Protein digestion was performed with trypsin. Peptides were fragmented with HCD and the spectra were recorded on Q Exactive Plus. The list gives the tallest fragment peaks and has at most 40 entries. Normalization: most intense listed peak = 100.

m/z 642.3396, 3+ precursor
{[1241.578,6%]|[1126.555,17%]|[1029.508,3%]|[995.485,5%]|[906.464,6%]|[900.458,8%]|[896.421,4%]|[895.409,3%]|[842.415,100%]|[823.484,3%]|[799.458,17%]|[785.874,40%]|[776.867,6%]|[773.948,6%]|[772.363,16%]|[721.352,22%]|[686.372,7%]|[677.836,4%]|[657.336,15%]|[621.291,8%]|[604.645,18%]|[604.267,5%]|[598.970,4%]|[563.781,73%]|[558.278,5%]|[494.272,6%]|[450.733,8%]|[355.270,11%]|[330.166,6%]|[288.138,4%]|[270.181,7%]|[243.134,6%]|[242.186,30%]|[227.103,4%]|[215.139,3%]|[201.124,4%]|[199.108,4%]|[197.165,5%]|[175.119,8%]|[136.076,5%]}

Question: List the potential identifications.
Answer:
#1 LKIESIDPEKDYGVYR (firm, 99%)

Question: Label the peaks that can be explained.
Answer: 136.076: immonium Y; 175.119: y1; 199.108: int(PE-CO); 201.124: int(SI); 215.139: int(IE-CO); 227.103: int(PE); 242.186: b2; 243.134: int(IE); 330.166: int(IES); 355.270: b3; 450.733: y7²⁺; 494.272: y4; 563.781: y9²⁺; 604.645: y15³⁺; 621.291: y10²⁺; 657.336: y5; 677.836: y11²⁺; 721.352: y12²⁺; 772.363: y6; 776.867: y13-H2O²⁺; 785.874: y13²⁺; 799.458: b7; 842.415: y14²⁺; 900.458: y7; 906.464: y15²⁺; 1029.508: y8; 1126.555: y9; 1241.578: y10